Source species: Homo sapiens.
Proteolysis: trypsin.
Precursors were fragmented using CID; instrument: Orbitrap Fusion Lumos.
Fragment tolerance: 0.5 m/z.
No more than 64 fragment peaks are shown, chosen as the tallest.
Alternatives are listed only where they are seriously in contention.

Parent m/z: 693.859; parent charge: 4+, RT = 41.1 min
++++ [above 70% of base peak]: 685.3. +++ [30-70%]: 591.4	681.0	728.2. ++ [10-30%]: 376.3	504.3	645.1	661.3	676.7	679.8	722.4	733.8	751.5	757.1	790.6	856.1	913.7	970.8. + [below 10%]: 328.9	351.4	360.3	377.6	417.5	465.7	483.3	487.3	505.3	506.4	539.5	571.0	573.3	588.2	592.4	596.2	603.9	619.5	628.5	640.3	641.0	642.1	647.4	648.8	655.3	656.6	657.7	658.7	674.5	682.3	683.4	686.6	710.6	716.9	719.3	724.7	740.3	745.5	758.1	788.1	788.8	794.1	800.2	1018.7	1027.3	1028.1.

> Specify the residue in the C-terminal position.
Lysine, i.e. K.

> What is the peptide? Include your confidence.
{"[TMT6plex]-K[TMT6plex]S[Phospho]PLIESTANMDNNQSQK[TMT6plex]": "fairly high"}

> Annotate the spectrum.
y1: 376.3
y2: 504.3
y3: 591.4
y4: 719.3
y11^2+: 740.3
b9^2+: 733.8
b10^2+: 790.6
b11^2+: 856.1
b12^2+: 913.7
b13^2+: 970.8
y10-H2O^2+: 681.0
b2-H3PO4^2+: 328.9
b8-H3PO4^2+: 648.8
y2 isotope: 505.3
y3 isotope: 592.4

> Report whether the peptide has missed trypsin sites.
1 altogether: after K1.

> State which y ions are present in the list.
y1, y2, y3, y4 and y11.

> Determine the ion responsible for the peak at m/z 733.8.
m/z 733.8 is b9^2+: the first 9 residues (KSPLIESTA), charge 2+.